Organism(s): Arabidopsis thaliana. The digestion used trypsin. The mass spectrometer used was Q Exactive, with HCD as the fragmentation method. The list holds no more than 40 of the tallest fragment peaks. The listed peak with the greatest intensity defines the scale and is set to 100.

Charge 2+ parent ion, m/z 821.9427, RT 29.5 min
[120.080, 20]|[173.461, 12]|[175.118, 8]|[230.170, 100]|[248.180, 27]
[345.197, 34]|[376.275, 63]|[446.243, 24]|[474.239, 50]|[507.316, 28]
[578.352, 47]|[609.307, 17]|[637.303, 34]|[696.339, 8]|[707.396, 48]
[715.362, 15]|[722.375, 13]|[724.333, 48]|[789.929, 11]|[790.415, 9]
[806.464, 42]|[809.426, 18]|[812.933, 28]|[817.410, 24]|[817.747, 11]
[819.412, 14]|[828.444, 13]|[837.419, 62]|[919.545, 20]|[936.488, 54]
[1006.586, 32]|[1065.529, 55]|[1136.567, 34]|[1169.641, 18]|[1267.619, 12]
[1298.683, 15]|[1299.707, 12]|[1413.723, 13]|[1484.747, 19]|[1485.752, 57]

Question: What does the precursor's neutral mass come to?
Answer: The value is 1641.871 Da, the product of (m/z − 1.00728) and 2.

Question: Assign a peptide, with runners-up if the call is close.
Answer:
  (+229.16)-DEYSLVEAMK(+229.16), probability 99%

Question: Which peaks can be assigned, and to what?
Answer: 376.275 y1; 507.316 y2; 578.352 y3; 707.396 y4; 806.464 y5; 919.545 y6; 1006.586 y7; 1169.641 y8; 1298.683 y9; 345.197 b1; 474.239 b2; 637.303 b3; 724.333 b4; 837.419 b5; 936.488 b6; 1065.529 b7; 1136.567 b8; 819.412 b5-H2O; 446.243 a2; 609.307 a3; 696.339 a4; 809.426 a5; 812.933 precursor-H2O²⁺; 230.170 intact tag